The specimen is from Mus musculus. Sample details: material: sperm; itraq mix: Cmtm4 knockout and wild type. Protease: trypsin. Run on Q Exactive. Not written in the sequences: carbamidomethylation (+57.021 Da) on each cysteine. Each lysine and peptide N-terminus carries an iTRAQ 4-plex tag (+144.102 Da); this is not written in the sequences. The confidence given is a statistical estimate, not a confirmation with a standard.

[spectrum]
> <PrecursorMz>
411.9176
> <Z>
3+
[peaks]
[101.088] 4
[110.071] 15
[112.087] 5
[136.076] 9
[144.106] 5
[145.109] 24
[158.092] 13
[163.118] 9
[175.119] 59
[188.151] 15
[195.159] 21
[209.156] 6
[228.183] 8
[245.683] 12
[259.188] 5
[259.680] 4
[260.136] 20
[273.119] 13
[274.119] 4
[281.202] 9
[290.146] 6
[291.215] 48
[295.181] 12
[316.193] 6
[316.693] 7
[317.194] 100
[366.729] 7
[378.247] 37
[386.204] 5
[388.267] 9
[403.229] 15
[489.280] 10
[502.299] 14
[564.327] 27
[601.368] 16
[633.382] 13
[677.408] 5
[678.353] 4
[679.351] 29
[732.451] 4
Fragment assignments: 112.09 (imm. R-NH3), 145.11 (intact tag), 158.09 (y1-NH3), 175.12 (y1), 209.16 (b1++), 259.68 (b2++), 273.12 (y2-NH3), 290.15 (y2), 317.19 (b3++), 366.73 (b4++), 386.20 (y3-NH3), 403.23 (y3), 502.30 (y4), 601.37 (y5), 633.38 (b3), 732.45 (b4)
ID: KTDVVIDR
Probability correct: 0.99
Close rivals: none
Modified residues: only the fixed ones
Intensity explained: 48%
Bond coverage: 7 of 7
Protein's organism: Mus musculus
Residues whose order the peaks leave open: none